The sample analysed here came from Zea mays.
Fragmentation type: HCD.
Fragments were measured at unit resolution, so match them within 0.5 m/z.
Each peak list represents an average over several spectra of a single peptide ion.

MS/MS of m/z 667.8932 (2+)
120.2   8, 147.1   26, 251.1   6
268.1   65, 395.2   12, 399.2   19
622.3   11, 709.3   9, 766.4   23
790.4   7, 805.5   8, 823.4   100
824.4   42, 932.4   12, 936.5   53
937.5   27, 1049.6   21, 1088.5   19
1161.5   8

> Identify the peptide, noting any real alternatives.
VSVLLGGSGPALHK
Confidence in the match: 99%

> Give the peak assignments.
y1 at 147.1, b3-H2O at 268.1, b4 at 399.2, y6 at 622.3, y7 at 709.3, y8 at 766.4, y9-H2O at 805.5, y9 at 823.4, y9 isotope at 824.4, y10 at 936.5, y10 isotope at 937.5, y11 at 1049.6

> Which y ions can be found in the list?
y1, y6, y7, y8, y9, y10 and y11.

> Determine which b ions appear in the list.
b4.

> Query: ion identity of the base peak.
The signal at m/z 823.4 is annotated y9: the last 9 residues (GGSGPALHK), charge 1+.

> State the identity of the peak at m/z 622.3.
Identity of m/z 622.3: y6 - the last 6 residues (GPALHK), charge 1+.